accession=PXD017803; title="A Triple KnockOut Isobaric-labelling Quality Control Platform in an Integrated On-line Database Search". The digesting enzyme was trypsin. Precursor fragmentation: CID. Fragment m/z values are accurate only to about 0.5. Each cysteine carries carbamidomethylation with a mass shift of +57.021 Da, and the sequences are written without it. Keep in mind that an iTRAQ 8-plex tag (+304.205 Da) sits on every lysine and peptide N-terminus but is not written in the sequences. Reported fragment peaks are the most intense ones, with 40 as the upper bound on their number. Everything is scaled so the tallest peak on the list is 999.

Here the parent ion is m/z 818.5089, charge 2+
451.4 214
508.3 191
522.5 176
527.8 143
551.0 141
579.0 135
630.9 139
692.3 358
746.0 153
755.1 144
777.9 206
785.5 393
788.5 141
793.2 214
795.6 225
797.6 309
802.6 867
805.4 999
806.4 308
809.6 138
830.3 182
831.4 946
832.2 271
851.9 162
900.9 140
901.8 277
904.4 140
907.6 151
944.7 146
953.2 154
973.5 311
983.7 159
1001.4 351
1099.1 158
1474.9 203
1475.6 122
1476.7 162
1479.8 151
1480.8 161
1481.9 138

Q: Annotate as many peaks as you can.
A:
mz,ion
451.4,y1+ +K
522.5,y2+ +A
831.4,y5+ +PVI
944.7,y6+ +I
579.0,b2+ +CN
692.3,b3+ +L
805.4,b4+ +I
1001.4,b6+ +PV
788.5,b4-NH3+
809.6,p-H2O++
806.4,b4+ isotope
832.2,y5+ isotope

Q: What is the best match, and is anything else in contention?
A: {"CNLIPVIAK": "almost certain, 99%"}

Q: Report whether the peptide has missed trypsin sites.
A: No missed sites.

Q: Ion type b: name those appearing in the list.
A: b2, b3, b4 and b6.

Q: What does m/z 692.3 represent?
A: m/z 692.3 = b3+; the first 3 residues (CNL), charge 1+.